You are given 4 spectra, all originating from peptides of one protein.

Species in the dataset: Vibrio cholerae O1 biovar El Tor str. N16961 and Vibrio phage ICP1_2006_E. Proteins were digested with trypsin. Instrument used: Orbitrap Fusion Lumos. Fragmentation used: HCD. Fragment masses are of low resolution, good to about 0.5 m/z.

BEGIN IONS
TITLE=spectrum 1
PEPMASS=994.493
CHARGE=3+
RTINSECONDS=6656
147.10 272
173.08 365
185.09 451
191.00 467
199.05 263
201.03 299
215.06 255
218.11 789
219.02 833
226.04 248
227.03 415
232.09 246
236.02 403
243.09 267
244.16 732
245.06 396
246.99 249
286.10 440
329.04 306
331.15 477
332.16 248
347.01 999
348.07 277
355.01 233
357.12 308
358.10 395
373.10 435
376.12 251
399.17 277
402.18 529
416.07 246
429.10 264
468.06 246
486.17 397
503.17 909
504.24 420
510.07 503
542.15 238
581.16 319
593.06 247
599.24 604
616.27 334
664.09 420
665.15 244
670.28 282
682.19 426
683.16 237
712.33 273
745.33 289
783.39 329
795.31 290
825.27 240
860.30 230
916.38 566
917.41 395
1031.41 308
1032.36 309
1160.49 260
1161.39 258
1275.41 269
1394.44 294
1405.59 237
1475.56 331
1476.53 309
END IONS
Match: DCQYTALLEDKILAEDEDGNEITALAK
Conf.: 99%
Annotation: y1 at 147.10, a2 at 191.00, y2-NH3 or b2-H2O at 201.03, y2 at 218.11, b2 at 219.02, b3-H2O at 329.04, y3 at 331.15, b3 at 347.01, y7²⁺ at 373.10, y4 at 402.18, y5 at 503.17, b4 at 510.07, b5-H2O at 593.06, y6 at 616.27, b6 at 682.19, b6+i at 683.16, y7 at 745.33, b7 or y15²⁺ at 795.31, y9 at 916.38, y9+i at 917.41, y10 at 1031.41, y11 at 1160.49, y12 at 1275.41, y14 at 1475.56, y14+i at 1476.53

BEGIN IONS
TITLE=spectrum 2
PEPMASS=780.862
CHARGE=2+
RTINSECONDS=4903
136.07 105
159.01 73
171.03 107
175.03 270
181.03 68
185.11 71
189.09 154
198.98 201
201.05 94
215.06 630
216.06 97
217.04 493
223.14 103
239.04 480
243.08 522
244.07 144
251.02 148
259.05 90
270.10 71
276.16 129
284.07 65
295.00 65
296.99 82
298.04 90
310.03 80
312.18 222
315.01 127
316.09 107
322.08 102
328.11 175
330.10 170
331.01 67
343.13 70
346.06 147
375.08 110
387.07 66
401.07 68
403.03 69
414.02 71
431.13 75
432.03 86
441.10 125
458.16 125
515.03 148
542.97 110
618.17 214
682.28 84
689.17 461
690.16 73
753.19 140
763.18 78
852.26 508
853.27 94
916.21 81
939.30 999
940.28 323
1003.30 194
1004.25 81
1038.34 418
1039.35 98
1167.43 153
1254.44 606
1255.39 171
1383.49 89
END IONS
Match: IESEVSYAC(+57.02)M(+15.99)VTR
Conf.: 99%
Annotation: imm(Y) at 136.07, y1 at 175.03, a2 at 215.06, b2 at 243.08, y2-NH3 at 259.05, y2 at 276.16, b3-H2O at 312.18, b3 at 330.10, y3 at 375.08, a4 at 431.13, b4-H2O at 441.10, y5 at 682.28, y6 at 753.19, y7 at 916.21, y8 at 1003.30, y8+i at 1004.25

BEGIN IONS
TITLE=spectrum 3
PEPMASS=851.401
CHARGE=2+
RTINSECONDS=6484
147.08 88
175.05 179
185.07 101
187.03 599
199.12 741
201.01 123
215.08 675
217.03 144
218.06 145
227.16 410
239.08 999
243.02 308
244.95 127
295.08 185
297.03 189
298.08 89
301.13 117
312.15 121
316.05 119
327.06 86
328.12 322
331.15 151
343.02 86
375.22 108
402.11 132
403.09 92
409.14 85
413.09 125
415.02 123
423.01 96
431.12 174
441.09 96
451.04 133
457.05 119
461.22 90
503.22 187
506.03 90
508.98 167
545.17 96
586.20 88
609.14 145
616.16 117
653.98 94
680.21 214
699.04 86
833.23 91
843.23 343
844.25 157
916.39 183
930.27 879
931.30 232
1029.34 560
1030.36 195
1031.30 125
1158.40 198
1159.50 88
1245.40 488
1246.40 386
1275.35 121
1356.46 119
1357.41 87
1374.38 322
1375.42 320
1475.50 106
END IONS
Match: DVIESEVSYACMVTR
Conf.: 99%
Annotation: y1 at 175.05, a2 at 187.03, b2 at 215.08, b3 at 328.12, y3 at 375.22, b4 at 457.05, y5 at 609.14, y6 at 680.21, y7 at 843.23, y7+i at 844.25, y8 at 930.27, y8+i at 931.30, y9 at 1029.34, y9+i at 1030.36, y10 at 1158.40, y10+i at 1159.50, y11 at 1245.40, y11+i at 1246.40, y12-H2O at 1356.46, y12 at 1374.38, y12+i at 1375.42

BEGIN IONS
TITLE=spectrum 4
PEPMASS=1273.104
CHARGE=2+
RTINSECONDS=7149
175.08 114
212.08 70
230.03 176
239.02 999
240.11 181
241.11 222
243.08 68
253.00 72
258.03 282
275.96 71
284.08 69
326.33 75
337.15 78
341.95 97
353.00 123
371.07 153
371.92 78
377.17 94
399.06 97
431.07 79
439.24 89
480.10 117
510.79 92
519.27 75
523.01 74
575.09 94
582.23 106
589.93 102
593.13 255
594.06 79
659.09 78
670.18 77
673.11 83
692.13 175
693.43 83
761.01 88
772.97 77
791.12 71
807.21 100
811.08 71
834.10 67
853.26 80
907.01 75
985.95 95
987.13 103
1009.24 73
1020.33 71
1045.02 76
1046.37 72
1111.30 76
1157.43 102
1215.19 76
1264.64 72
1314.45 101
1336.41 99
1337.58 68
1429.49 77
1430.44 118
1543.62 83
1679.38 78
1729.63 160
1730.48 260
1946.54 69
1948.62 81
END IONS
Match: QEIIDSMGENNGFTSMVVLCTTR
Conf.: 99%
Annotation: y1 at 175.08, a2 at 230.03, b2-NH3 at 241.11, b2 at 258.03, y2 at 275.96, b3-H2O at 353.00, b3 at 371.07, y3 at 377.17, y4 at 480.10, y5-H2O at 575.09, b5-NH3 at 582.23, y5 at 593.13, y5+i at 594.06, y6 at 692.13, y7 at 791.12, y9 at 1009.24, y12 at 1314.45

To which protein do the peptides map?
Putative major head protein (ORF122, F1D1E5, Vibrio phage).

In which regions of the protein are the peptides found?
DCQYTALLEDKILAEDEDGNEITALAK (131-157), QEIIDSMGENNGFTSMVVLCTTR (189-211), DVIESEVSYACMVTR (313-327), IESEVSYACMVTR (315-327).

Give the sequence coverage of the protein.
Together they cover 65 out of 339 residues (19%).